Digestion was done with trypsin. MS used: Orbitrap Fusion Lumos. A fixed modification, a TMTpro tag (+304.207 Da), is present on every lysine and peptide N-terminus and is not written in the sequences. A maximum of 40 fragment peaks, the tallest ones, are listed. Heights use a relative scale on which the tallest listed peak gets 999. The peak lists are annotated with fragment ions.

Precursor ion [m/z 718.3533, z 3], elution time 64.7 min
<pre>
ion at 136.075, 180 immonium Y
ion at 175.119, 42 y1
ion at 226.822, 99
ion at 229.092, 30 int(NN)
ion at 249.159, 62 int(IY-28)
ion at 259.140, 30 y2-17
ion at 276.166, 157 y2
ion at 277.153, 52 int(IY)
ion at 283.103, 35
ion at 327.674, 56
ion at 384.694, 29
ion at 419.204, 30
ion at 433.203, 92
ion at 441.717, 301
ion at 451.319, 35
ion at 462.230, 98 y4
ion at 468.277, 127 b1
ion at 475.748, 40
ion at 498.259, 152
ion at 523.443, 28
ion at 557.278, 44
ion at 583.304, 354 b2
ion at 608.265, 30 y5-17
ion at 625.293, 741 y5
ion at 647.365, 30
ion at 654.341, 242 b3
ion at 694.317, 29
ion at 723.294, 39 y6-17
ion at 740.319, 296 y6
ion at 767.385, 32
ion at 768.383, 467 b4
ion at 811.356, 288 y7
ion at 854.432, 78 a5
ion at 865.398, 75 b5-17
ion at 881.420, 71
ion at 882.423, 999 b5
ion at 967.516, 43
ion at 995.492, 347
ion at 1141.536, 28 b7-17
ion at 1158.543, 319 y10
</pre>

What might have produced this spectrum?
  YDANNIYLAAN[Deamidated]YGETR (99%)

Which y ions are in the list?
y1, y2, y4, y5, y6, y7 and y10.